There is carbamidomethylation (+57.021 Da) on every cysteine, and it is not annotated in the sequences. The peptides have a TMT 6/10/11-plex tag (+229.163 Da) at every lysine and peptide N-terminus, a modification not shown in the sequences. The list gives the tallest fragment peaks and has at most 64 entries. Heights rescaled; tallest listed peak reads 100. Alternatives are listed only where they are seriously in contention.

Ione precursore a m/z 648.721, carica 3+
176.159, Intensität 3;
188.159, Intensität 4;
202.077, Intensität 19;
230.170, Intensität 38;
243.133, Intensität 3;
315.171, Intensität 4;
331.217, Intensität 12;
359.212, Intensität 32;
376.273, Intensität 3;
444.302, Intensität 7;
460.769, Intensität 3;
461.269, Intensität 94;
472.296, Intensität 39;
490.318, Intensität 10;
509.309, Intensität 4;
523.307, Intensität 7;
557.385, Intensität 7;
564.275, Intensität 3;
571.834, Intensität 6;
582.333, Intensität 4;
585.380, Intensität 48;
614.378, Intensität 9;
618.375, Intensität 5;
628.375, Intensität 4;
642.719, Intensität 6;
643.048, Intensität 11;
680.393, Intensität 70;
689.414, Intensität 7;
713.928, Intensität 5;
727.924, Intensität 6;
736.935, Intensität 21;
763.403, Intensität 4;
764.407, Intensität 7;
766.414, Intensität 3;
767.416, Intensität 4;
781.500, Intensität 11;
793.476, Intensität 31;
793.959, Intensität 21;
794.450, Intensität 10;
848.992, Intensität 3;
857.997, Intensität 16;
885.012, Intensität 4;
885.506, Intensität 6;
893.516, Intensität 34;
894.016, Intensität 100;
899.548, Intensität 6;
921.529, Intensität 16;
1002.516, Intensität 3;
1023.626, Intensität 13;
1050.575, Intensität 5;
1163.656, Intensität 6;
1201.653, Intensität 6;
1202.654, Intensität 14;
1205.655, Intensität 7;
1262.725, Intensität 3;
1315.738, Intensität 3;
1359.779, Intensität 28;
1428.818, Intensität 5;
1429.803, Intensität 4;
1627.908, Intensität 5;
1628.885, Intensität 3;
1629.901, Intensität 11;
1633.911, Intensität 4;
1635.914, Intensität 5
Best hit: unassigned
Neutral mass: 1943.141 Da

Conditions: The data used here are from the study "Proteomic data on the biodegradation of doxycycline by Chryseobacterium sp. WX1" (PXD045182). The sample derives from Chryseobacterium sp. P567. The digestion used trypsin. The fragmentation method was HCD, and the measurements were made on Orbitrap Exploris 480.